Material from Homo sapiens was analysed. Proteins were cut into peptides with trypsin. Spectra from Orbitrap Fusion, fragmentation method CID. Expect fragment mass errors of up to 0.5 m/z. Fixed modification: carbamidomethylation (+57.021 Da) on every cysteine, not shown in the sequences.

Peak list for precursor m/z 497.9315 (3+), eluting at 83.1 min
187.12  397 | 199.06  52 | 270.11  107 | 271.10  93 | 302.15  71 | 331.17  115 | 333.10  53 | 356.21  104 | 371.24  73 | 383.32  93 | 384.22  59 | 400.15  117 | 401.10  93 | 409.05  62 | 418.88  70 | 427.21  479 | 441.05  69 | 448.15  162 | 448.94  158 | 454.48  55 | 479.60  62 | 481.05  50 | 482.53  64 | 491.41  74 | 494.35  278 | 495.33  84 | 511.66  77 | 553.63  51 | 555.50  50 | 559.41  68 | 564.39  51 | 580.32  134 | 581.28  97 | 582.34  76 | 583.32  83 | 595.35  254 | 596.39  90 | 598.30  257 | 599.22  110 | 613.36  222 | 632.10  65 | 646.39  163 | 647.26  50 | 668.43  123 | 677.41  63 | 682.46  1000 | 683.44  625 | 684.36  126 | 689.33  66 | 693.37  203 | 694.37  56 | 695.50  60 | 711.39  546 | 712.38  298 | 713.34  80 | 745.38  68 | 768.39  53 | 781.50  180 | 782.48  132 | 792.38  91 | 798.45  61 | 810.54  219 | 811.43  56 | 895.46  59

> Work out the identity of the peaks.
| m/z | ion |
|---|---|
| 682.46 | y6 or y13^2 |
| 711.39 | b7 |
| 712.38 | b7+i |
| 494.35 | y4 |
| 598.30 | b6 |
| 595.35 | y5 |
| 810.54 | b8 |
| 693.37 | b7-18 |
| 781.50 | y7 |
| 448.15 | y8^2 |
| 580.32 | b6-18 |
| 331.17 | y3 |
| 599.22 | b6+i |
| 356.21 | b7^2 |
| 596.39 | y5+i |
| 495.33 | y4+i |
| 811.43 | b8+i |

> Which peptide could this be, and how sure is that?
QVTPGDIVSTYGVR - almost certain, 99%

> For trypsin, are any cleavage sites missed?
None present.

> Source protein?
Bromodomain-containing protein 7 (BRD7, Q9NPI1), residues 599 to 612.